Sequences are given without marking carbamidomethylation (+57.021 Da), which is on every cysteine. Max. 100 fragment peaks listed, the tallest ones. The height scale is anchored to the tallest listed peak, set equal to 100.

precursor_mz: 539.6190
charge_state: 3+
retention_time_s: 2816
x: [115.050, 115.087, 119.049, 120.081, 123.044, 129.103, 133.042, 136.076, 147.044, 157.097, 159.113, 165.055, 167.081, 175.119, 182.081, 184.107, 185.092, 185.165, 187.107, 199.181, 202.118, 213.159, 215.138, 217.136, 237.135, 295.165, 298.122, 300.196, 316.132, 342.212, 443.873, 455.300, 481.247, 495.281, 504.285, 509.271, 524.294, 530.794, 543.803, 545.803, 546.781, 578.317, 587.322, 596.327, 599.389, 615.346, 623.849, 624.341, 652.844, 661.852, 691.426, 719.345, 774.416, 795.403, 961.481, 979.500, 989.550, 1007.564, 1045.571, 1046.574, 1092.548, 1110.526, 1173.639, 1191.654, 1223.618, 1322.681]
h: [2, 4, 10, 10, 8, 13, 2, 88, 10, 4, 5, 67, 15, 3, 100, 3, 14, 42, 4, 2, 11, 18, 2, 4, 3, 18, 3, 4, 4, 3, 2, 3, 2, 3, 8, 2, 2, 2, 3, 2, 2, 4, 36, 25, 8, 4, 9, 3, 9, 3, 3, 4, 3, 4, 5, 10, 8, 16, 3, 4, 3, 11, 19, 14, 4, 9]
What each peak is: internal GG 115.050; imm Y 136.076; internal PS-CO 157.097; internal PS-H2O 167.081; y1 182.081; internal PS 185.092; a2 185.165; b2 213.159; internal VH 237.135; y2 295.165; internal PSM-H2O 298.122; internal PSM 316.132; internal VK[+114.0429] 342.212; b3 455.300; b9-H2O++ 495.281; b9++ 504.285; b10-H2O++ 543.803; b11-H2O++ 587.322; b11++ 596.327; b12-H2O++ 652.844; b12++ 661.852; b5 691.426; b9-H2O 989.550; b9 1007.564; b11-H2O 1173.639; b11 1191.654; b12 1322.681
Best hit: LVK[+114.0429]VHGGTTPSMIY
ID confidence: 0.99
Modifications: a diglycine remnant of ubiquitin on K3
Elemental formula: C72H117N19O21S
Theoretical neutral mass: 1615.8392 Da
Precursor mass error: -2.5 ppm
Cleavages seen: 7 of 13
Protein's organism: Mus musculus
Neutral mass: 1615.835 Da
Peptide ends: one end was not made by the enzyme
Residues the ladder does not order: L1-V2, V4-H5, G6-T9, P10-S11

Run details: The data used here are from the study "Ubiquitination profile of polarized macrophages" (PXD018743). Origin (species): Mus musculus. The sample: material: macrophages; treatment: lipopolysaccharide; extract: K-ε-GG ubiquitin remnant peptide enrichment. The protease here was trypsin. Data were collected with HCD fragmentation on Q Exactive.